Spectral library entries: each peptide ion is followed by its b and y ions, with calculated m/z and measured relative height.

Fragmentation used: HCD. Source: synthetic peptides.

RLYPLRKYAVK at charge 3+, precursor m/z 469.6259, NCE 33
[581.348, 999] = b9^2,[630.882, 589] = b10^2,[147.113, 500] = y1,[608.377, 280] = y5,[545.830, 240] = b8^2
[433.256, 220] = b3,[464.298, 210] = b7^2,[400.250, 100] = b6^2,[246.181, 70] = y2,[270.192, 50] = b2
[643.393, 50] = b5,[799.494, 40] = b6,[317.218, 20] = y3,[569.343, 20] = y9^2,[974.615, 20] = y8
[159.113, 10] = y3^2,[265.658, 10] = b4^2,[480.282, 10] = y4,[487.811, 10] = y8^2,[530.309, 10] = b4
[625.885, 10] = y10^2

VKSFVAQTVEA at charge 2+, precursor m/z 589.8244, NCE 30
[861.483, 999] = b8,[219.098, 820] = y2,[561.340, 642] = b5,[760.435, 642] = b7,[431.245, 571] = b8^2
[632.377, 500] = b6,[960.551, 392] = b9,[462.271, 321] = b4,[380.721, 250] = b7^2,[315.203, 178] = b3
[318.166, 178] = y3,[419.214, 143] = y4,[547.272, 107] = y5,[228.171, 36] = b2,[480.779, 36] = b9^2
[545.301, 36] = b10^2,[618.309, 36] = y6

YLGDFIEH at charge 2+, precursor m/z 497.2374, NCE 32
[717.320, 999] = y6,[156.077, 879] = y1,[285.119, 559] = y2,[830.404, 260] = y7,[277.155, 210] = b2
[545.272, 200] = y4,[398.203, 120] = y3,[660.299, 80] = y5

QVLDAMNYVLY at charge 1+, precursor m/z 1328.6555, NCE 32
[527.282, 999] = b5,[228.134, 971] = b2,[456.245, 694] = b4,[935.429, 527] = b8,[658.323, 500] = b6
[772.366, 500] = b7,[341.218, 472] = b3,[1034.498, 166] = b9,[295.165, 139] = y2

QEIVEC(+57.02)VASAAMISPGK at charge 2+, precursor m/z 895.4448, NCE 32
[301.187, 999] = y3,[388.219, 989] = y4,[258.108, 979] = b2,[371.193, 729] = b3,[932.487, 659] = y10
[1320.629, 509] = y13,[1191.586, 420] = y12,[861.450, 400] = y9,[1419.697, 320] = y14,[1031.555, 280] = y11
[703.381, 270] = y7,[632.344, 200] = y6,[501.303, 190] = y5,[470.261, 150] = b4,[774.418, 150] = y8
[204.134, 140] = y2,[147.113, 100] = y1,[599.304, 100] = b5,[1532.781, 100] = y15,[759.334, 50] = b6
[858.403, 40] = b7

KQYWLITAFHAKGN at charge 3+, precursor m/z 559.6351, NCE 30
[719.388, 999] = b5,[845.426, 879] = y8,[526.273, 679] = y5,[133.061, 653] = y1,[389.214, 519] = y4
[673.342, 493] = y6,[423.217, 373] = y8^2,[744.379, 360] = y7,[958.510, 360] = y9,[606.303, 346] = b4
[263.640, 333] = y5^2,[337.174, 293] = y6^2,[318.177, 266] = y3,[710.872, 266] = y12^2,[832.472, 253] = b6
[1071.595, 213] = y10,[479.759, 186] = y9^2,[629.341, 173] = y11^2,[774.902, 173] = y13^2,[536.301, 147] = y10^2
[680.364, 133] = b11^2,[190.082, 107] = y2,[257.161, 107] = b2,[360.197, 107] = b5^2,[1004.556, 107] = b8
[372.693, 93] = y7^2,[933.519, 93] = b7,[1151.625, 80] = b9,[420.224, 67] = b3,[467.263, 67] = b7^2

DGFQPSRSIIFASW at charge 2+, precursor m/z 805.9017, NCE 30
[292.129, 999] = y2,[205.097, 619] = y1,[1101.569, 400] = b10,[1319.674, 270] = b12,[1163.621, 260] = y10
[1248.637, 190] = b11,[988.485, 180] = b9,[320.124, 160] = b3,[1291.679, 130] = y11,[551.288, 120] = b10^2
[1406.706, 100] = b13,[363.166, 90] = y3,[494.746, 80] = b9^2,[448.183, 70] = b4,[510.235, 70] = y4
[624.822, 70] = b11^2,[875.401, 40] = b8,[660.341, 30] = b12^2,[788.369, 30] = b7,[438.204, 20] = b8^2
[646.343, 20] = y11^2,[173.056, 10] = b2,[623.319, 10] = y5

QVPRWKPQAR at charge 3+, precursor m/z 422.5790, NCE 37
[519.801, 999] = y8^2,[471.267, 909] = y4,[175.119, 430] = y1,[785.442, 210] = y6,[569.336, 200] = y9^2
[374.215, 170] = y3,[236.137, 140] = y4^2,[246.156, 120] = y2,[599.362, 100] = y5,[667.367, 90] = b5
[228.134, 20] = b2,[510.791, 20] = b8^2,[795.462, 20] = b6

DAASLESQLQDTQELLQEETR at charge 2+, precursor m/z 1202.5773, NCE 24
[662.310, 999] = y5,[775.394, 729] = y6,[534.252, 669] = y4,[1489.713, 589] = y12,[1361.654, 549] = y11
[915.442, 470] = b9,[888.479, 380] = y7,[405.209, 370] = y3,[587.267, 370] = b6,[1602.797, 370] = y13
[1017.521, 300] = y8,[802.358, 290] = b8,[1246.627, 260] = y10,[276.167, 240] = y2,[1817.888, 230] = y15
[1145.580, 220] = y9,[1043.500, 180] = b10,[458.225, 170] = b5,[674.299, 150] = b7,[175.119, 140] = y1
[345.140, 140] = b4,[1629.760, 120] = b15,[1158.527, 110] = b11,[1516.676, 110] = b14,[1259.575, 100] = b12
[1730.856, 100] = y14,[1742.844, 90] = b16,[1030.511, 80] = y17^2,[1946.930, 80] = y16,[258.108, 70] = b3
[1074.027, 70] = y18^2,[1387.634, 50] = b13,[909.447, 40] = y15^2,[1109.545, 40] = y19^2,[1870.903, 40] = b17
[187.071, 30] = b2,[973.969, 30] = y16^2,[1999.945, 20] = b18

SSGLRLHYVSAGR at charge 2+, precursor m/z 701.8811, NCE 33
[902.484, 999] = y8,[789.400, 949] = y7,[175.119, 809] = y1,[652.341, 719] = y6,[751.421, 450] = b7
[1228.643, 450] = b12,[501.278, 430] = b5,[457.746, 380] = b8^2,[914.484, 330] = b8,[390.210, 320] = y4
[489.278, 320] = y5,[376.214, 300] = b7^2,[1013.553, 250] = b9,[550.796, 230] = b10^2,[232.093, 210] = b3
[507.280, 200] = b9^2,[303.178, 160] = y3,[614.849, 150] = y11^2,[345.177, 140] = b4,[529.796, 120] = y9^2
[175.071, 90] = b2

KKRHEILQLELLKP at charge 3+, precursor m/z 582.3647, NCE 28
[751.464, 999] = b12^2,[694.922, 539] = b11^2,[129.102, 440] = b2^2,[815.512, 430] = b13^2,[116.071, 400] = y1
[638.380, 230] = b10^2,[244.166, 80] = y2,[517.317, 80] = b8^2,[453.288, 70] = b7^2,[573.859, 70] = b9^2
[396.746, 60] = b6^2,[550.357, 60] = b4,[712.460, 30] = y6,[599.376, 20] = y5,[808.996, 20] = y13^2
[840.519, 20] = y7,[953.603, 20] = y8,[340.204, 10] = b5^2,[792.484, 10] = b6,[905.568, 10] = b7
[1275.753, 10] = b10

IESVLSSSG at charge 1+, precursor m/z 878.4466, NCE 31
[429.234, 999] = b4,[330.166, 985] = b3,[243.134, 830] = b2,[450.219, 352] = y5,[250.103, 239] = y3
[542.318, 169] = b5,[629.350, 127] = b6,[163.071, 98] = y2

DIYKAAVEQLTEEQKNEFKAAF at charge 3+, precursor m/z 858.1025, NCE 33
[292.166, 999] = y5^2,[229.118, 979] = b2,[166.086, 589] = y1,[662.351, 559] = b6,[591.314, 440] = b5
[436.255, 360] = y4,[761.419, 290] = b7,[237.123, 280] = y2,[392.182, 250] = b3,[1018.520, 200] = b9
[890.462, 190] = b8,[583.324, 150] = y5,[520.277, 130] = b4,[826.409, 120] = y7,[954.504, 110] = y8
[308.160, 100] = y3,[873.949, 100] = b15^2,[445.735, 80] = b8^2,[509.764, 70] = b9^2,[616.830, 70] = b11^2
[1082.563, 70] = y9,[721.352, 60] = y12^2,[991.497, 60] = y17^2,[477.756, 50] = y8^2,[566.306, 50] = b10^2
[906.444, 50] = y15^2,[1027.016, 50] = y18^2,[1211.605, 50] = y10,[995.492, 40] = b17^2,[1131.604, 40] = b10
[670.828, 30] = y11^2,[841.923, 30] = y14^2,[955.978, 30] = y16^2,[1069.026, 30] = b18^2,[1091.063, 30] = y19^2
[1340.648, 30] = y11,[381.213, 20] = b7^2,[606.306, 20] = y10^2